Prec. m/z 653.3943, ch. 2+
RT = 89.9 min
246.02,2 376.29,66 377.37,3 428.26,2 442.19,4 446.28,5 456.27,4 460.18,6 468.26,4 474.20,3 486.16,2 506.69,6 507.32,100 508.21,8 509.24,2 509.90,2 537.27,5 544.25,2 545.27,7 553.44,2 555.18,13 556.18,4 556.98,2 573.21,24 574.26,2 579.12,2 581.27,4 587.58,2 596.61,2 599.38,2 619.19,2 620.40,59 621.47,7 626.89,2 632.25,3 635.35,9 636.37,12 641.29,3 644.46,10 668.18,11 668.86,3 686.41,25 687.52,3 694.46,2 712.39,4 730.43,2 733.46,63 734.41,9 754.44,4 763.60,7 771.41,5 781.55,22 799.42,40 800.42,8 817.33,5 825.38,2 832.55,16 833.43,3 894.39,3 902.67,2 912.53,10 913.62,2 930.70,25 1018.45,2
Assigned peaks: 376.29 y1 | 377.37 y1 13C | 446.28 a4 | 456.27 b4-H2O | 474.20 b4 | 507.32 y2 | 508.21 y2 13C | 509.90 y6^2+ | 545.27 a5 | 553.44 y7^2+ | 555.18 b5-H2O | 556.18 b5-H2O 13C | 573.21 b5 | 574.26 b5 13C | 620.40 y3 | 621.47 y3 13C | 644.46 precursor-H2O^2+ | 686.41 b6 | 687.52 b6 13C | 733.46 y4 | 734.41 y4 13C | 781.55 b7-H2O | 799.42 b7 | 800.42 b7 13C | 832.55 y5 | 833.43 y5 13C | 912.53 b8-H2O | 913.62 b8-H2O 13C | 930.70 b8
Hits:
* LSSWVLLMK[TMT6plex]	99%
Formula: C59[13C]4H105N12[15N]O14S
Monoisotopic mass: 1304.7729 Da
Share of listed intensity explained: 81%
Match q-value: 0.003
From protein: Alpha-1-antitrypsin (SERPINA1, P01009)
Residues: 259-267
Species: Homo sapiens
Neutral mass: 1304.774 Da
Order not shown by the fragments: L1-S2

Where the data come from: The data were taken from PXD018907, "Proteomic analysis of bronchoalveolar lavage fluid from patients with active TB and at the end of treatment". The sample was taken from Homo sapiens. The sample: material: bronchoalveolar lavage fluid supernatant; mixed groups: active TB pretreatment and end of treatment in one TMT set; extract: albumin and IgG depleted, C18 StageTip fractionated peptides; fraction: fraction 10. Proteolysis: trypsin. Mass spectrometer: Orbitrap Fusion Lumos. Fragmentation method: CID. Fragment m/z values are accurate only to about 0.5.